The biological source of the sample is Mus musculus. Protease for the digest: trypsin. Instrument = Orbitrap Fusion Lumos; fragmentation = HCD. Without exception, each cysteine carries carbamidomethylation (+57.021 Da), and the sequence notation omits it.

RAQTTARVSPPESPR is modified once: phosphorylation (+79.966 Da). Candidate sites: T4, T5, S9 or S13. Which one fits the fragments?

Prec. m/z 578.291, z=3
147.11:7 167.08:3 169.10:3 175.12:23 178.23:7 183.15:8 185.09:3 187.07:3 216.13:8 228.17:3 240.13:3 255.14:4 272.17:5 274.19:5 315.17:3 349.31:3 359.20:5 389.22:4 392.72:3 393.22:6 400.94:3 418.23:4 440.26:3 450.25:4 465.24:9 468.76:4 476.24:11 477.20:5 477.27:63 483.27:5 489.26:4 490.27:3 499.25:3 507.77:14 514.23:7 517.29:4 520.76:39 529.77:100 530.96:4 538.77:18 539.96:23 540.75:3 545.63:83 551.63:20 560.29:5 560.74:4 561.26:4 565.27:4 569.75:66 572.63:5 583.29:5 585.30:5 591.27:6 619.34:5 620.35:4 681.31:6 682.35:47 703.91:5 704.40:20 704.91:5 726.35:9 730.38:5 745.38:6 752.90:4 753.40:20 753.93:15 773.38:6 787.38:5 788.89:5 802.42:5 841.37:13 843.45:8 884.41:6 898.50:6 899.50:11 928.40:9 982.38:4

The signal assigned to b6++ at 315.17 and b7++ at 393.22 is compatible with S9 and not with T5. The fragment evidence, y3+ at 359.20 and y5+ at 585.30, agrees with S9 but not with S13. Fits S9, not T4: b6++ at 315.17 and b7++ at 393.22. RAQTTARVS[Phospho]PPESPR, with S9 as the site.

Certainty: 98%
Fragment annotation:
m/z 175.12: y1+
m/z 272.17: y2+
m/z 359.20: y3+
m/z 585.30: y5+
m/z 682.35: y6+
m/z 315.17: b6++
m/z 393.22: b7++
m/z 255.14: y2-NH3+
m/z 477.27: b9-H3PO4++
m/z 545.63: parent-H3PO4+++